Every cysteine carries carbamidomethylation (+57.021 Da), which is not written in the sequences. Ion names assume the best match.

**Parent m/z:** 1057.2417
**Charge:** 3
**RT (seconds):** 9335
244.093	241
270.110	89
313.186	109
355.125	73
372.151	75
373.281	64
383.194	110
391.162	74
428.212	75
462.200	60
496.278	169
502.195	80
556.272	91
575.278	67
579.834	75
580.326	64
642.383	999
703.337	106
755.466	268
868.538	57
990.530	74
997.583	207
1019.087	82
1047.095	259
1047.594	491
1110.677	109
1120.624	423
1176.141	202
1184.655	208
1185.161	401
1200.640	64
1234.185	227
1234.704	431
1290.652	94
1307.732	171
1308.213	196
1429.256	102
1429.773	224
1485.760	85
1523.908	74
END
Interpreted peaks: y6 = 642.383, y20^2 iso1 = 1047.594, y21^2 = 1120.624, y22^2 iso1 = 1185.161, y7 = 755.466, y20^2 = 1047.095, QD internal = 244.093, y23^2 = 1234.185, y22^2 = 1184.655, y9 = 997.583, y22-NH3^2 = 1176.141, y24^2 = 1307.732, PGDII internal = 496.278, IPGD internal = 383.194, b3 = 313.186, y10 = 1110.677, b6 = 703.337, y26^2 = 1429.256, b12 = 1290.652, b5 = 556.272, PGD internal = 270.110, b4 = 428.212, QDQ internal = 372.151, DQF internal = 391.162, y14 = 1523.908, y3 = 373.281, y8 = 868.538
Potential peptides:
1. ALQDQFVQFGGVLQDGEKVLEIIPGDIIK, probability 99%
Mods: none; Formula: C145H233N35O44; Calculated monoisotopic mass: 3168.7071 Da; Error: -1.2 ppm; Bond coverage: 15 of 28; Protein match: FAD dependent oxidoreductase domain-containing protein (NEMVEDRAFT_v1g163554, A7RWL6); Protein positions: 156-184; Taxon: Nematostella vectensis; Stretches of unproven order: A1-Q3, G10-V12, L13-D15, G16-V19, P24-D26, I27-K29

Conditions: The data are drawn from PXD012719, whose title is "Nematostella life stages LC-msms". The biological source of the sample is Nematostella vectensis. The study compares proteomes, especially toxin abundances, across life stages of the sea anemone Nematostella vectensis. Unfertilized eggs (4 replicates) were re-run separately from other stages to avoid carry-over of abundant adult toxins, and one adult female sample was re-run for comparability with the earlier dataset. Digestion was done with trypsin. Instrument: Q Exactive; fragmentation: HCD.